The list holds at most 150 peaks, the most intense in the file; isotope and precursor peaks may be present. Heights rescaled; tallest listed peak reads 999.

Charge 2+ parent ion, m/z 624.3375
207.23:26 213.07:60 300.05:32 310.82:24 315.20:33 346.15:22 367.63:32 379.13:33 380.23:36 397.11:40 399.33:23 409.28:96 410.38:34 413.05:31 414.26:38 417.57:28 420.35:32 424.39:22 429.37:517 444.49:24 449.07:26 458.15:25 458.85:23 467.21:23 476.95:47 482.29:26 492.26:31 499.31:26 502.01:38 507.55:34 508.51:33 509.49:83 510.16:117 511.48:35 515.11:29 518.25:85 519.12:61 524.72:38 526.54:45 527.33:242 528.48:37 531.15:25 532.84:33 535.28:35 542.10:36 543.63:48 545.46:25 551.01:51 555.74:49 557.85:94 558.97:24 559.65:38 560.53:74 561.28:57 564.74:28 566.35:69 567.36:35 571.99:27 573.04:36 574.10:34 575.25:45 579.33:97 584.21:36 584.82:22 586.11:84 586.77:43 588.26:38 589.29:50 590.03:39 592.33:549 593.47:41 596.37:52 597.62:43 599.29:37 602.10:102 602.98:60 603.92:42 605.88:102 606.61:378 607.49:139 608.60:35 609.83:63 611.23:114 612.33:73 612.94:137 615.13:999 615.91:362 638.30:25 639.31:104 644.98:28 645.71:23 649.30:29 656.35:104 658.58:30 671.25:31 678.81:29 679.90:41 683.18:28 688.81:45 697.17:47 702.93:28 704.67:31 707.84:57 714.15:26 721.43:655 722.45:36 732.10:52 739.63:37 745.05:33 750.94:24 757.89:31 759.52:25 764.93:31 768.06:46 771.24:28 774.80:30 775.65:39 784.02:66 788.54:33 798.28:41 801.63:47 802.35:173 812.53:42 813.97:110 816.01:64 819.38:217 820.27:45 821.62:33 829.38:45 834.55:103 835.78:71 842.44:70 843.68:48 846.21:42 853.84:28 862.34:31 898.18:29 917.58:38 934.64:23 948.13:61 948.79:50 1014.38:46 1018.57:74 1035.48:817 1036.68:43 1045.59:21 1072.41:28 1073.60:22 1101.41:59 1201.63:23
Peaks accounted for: 429.37 y4; 592.33 y5 +Y; 721.43 y6 +E; 834.55 y7 +L; 1035.48 y9 +SN; 518.25 y9 2+; 414.26 b4; 527.33 b5 +L; 656.35 b6 +E; 819.38 b7 +Y; 510.16 b5-NH3; 639.31 b6-NH3; 802.35 b7-NH3; 509.49 y9-H2O 2+ or b5-H2O; 615.13 p-H2O 2+; 528.48 b5 isotope; 593.47 y5 isotope; 722.45 y6 isotope; 820.27 b7 isotope
Best hit: VISNLEYPGQK
Match confidence: confident, 99%
Mods: none
Formula: C56H90N14O18
Mass error: +3.8 ppm
Intensity explained: 44%
Backbone bonds with an ion: 5 of 10
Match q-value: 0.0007
Order not shown by the fragments: V1-I2, S3-N4, P8-K11

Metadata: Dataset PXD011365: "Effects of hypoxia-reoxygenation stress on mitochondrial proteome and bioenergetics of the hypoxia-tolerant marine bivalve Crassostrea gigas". The sample was obtained from Magallana gigas. The digest was prepared with trypsin. Acquired with CID fragmentation. MS2 resolution: low (0.5 m/z tolerance).